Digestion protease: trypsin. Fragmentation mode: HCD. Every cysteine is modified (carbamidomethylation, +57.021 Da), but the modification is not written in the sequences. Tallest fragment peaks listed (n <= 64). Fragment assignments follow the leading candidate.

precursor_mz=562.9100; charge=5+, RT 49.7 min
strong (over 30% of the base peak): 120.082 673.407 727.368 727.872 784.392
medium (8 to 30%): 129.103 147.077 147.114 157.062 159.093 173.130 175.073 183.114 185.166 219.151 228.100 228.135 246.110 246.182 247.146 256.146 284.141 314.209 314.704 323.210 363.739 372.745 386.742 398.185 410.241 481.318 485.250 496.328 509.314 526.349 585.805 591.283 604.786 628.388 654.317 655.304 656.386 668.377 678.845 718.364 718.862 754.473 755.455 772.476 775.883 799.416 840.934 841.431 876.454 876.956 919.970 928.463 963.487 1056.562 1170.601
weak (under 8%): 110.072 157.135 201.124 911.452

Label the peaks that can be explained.
y1 +K	147.11
y2 +V	246.18
y4 +HL	496.33
y6 +GD	668.38
y7 +M	799.42
y8 +E	928.46
y9 +K	1056.56
y10 +N	1170.60
y10++	585.81
y11++ +W	678.85
y12++ +P	727.37
y12+++	485.25
y13++ +N	784.39
y14++ +L	840.93
y15++ +A	876.45
y16++ +S	919.97
y17++ +S	963.49
b6	673.41
b7 +V	772.48
b7++	386.74
y1-H2O	129.10
y12-H2O++	718.36
y12-NH3++	718.86
y13-NH3++	775.88
y16-NH3++	911.45
b4-NH3	410.24
b5-NH3	509.31
b6-NH3	656.39
b7-H2O	754.47
b7-NH3	755.46
int. SS-CO	147.08
int. SS-H2O	157.06
int. LS-CO	173.13
int. SS	175.07
int. LS-H2O	183.11
int. LS	201.12
int. VF-CO	219.15
int. SSA-H2O	228.10
int. LN	228.14
int. SSA	246.11
int. VF	247.15
int. PW-CO	256.15
int. PW	284.14
int. NPW	398.19
Imm-H	110.07
Imm-F	120.08
Imm-W	159.09
y12++ M+1	727.87
y14++ M+1	841.43
y15++ M+1	876.96

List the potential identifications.
QGKIVFVLSSALNPWNKEMGDHLVK, 0.99

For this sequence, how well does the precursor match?
Theoretical m/z = 562.9063, thus error = +6.6 ppm.